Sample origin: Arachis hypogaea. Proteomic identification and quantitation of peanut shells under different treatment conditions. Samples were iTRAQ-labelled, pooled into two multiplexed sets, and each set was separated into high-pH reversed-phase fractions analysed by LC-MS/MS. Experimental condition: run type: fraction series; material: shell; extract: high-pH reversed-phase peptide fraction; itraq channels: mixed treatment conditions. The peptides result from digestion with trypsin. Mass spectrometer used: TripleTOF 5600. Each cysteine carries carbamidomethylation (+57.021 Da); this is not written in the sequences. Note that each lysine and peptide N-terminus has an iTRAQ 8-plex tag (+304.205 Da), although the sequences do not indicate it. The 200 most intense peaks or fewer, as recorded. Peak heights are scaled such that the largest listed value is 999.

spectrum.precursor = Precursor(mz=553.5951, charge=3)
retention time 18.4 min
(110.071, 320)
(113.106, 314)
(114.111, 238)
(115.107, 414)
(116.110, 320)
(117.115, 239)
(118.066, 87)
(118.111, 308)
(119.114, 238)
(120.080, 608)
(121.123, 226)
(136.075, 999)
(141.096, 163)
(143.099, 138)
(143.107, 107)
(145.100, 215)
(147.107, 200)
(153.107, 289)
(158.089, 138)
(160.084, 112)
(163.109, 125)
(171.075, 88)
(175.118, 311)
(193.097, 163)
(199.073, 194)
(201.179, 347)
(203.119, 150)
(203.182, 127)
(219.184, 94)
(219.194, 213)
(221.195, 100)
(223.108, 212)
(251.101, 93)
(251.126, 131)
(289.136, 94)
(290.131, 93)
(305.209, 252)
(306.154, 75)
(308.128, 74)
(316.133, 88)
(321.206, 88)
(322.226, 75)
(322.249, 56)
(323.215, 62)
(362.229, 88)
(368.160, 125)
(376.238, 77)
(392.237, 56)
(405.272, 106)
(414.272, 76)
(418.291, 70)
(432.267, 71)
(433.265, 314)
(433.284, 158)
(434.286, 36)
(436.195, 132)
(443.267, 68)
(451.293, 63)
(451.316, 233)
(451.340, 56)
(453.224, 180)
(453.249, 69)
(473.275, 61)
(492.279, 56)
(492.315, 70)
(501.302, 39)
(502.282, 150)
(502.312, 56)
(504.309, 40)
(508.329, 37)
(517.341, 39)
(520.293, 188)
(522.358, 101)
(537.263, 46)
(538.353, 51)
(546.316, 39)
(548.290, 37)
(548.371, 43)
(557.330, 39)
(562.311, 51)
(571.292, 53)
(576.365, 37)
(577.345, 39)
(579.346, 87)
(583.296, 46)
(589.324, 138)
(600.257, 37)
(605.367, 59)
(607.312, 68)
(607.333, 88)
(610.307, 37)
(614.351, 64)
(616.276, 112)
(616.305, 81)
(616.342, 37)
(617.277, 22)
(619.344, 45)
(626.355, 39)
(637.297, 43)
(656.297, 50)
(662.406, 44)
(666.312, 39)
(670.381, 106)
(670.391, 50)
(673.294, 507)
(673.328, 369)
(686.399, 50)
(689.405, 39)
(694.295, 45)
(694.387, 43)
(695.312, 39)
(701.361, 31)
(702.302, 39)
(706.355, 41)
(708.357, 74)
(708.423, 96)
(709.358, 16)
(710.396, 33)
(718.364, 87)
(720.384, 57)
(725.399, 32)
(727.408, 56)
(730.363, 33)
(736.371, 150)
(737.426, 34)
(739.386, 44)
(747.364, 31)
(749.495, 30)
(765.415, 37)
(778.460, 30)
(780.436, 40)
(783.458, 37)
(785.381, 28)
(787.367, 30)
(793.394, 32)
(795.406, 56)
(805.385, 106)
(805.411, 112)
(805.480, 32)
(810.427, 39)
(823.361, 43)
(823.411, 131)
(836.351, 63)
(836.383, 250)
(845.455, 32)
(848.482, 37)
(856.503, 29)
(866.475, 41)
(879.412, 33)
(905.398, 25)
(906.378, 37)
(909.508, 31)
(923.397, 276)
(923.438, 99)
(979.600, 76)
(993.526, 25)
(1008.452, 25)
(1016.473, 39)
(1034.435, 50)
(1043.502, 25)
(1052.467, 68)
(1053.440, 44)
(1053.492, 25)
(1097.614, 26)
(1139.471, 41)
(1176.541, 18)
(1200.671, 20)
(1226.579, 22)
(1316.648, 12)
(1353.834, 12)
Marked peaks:
mz,ion
175.118,y1 +R
306.154,y2 +M
453.224,y3 +F
616.276,y4 +Y
673.294,y5 +G
836.383,y6 +Y
923.397,y7 +S
1052.467,y8 +E
1139.471,y9 +S
433.265,b1 +Q
520.293,b2 +S
607.333,b3 +S
736.371,b4 +E
823.411,b5 +S
1043.502,b7 +YG
158.089,y1-NH3
289.136,y2-NH3
436.195,y3-NH3
656.297,y5-NH3
905.398,y7-H2O
906.378,y7-NH3
1034.435,y8-H2O
502.282,b2-H2O
589.324,b3-H2O
718.364,b4-H2O
805.411,b5-H2O
405.272,a1
492.315,a2
579.346,a3
795.406,a5
368.160,internal GYF
136.075,Imm-Y
305.209,cleaved tag
113.106,reporter ion
114.111,reporter ion
115.107,reporter ion
116.110,reporter ion
117.115,reporter ion
118.111,reporter ion
119.114,reporter ion
617.277,y4 13C
Matches:
  QSSESYGYFMR (prob. 0.99)
PTMs: only the fixed ones
Molecular formula: C66[13C]7H107N18[15N]O23S
Calculated mass: 1657.7713 Da
Precursor mass error: -4.7 ppm
Backbone bonds with an ion: 10 of 10
Neutral mass: 1657.763 Da